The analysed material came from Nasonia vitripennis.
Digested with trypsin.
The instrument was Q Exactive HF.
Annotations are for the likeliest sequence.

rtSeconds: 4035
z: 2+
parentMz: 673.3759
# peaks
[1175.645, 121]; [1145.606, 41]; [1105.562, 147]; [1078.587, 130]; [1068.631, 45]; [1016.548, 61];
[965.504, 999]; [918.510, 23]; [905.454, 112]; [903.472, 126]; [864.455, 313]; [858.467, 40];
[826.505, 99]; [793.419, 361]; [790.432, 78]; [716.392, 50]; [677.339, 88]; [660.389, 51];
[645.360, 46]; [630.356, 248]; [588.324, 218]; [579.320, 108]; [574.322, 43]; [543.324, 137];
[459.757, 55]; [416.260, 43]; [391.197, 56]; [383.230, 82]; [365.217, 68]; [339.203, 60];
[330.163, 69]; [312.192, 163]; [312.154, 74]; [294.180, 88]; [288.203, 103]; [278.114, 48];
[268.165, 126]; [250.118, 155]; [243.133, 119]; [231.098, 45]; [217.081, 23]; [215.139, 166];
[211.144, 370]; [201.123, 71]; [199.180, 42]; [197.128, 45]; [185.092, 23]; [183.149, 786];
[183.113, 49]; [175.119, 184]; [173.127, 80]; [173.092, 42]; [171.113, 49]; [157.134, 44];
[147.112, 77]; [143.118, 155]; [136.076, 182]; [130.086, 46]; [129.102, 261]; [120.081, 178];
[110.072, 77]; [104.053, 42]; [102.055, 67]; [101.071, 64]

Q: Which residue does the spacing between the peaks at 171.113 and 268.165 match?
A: Peak-to-peak difference 97.052; matches proline (P), residue mass 97.053.

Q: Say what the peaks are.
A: y1 +R (175.119), y5 (543.324), y6 +S (630.356), y7 +Y (793.419), y8 +A (864.455), y9 +T (965.504), y10 +I (1078.587), y11 +P (1175.645), y11++ (588.324), b2 +GI (171.113), b3 +P (268.165), b7 (716.392), y11-H2O++ (579.320), a2 (143.118), int TA (173.092), int IP-CO (183.149), int SP (185.092), int IT-H2O (197.128), int IP (211.144), int IT (215.139), int PIT-H2O (294.180), int PIT (312.192), int PITA (383.230), Y immonium (136.076)

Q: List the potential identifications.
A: GIPITAYSPLGTR, firm
Likely also present: LESLDLSGNMIR (2+, m/z 674.35): b2 (243.133), y2 (288.203), b3 (330.163), y6 (677.339), y8 (905.454), y10 (1105.562)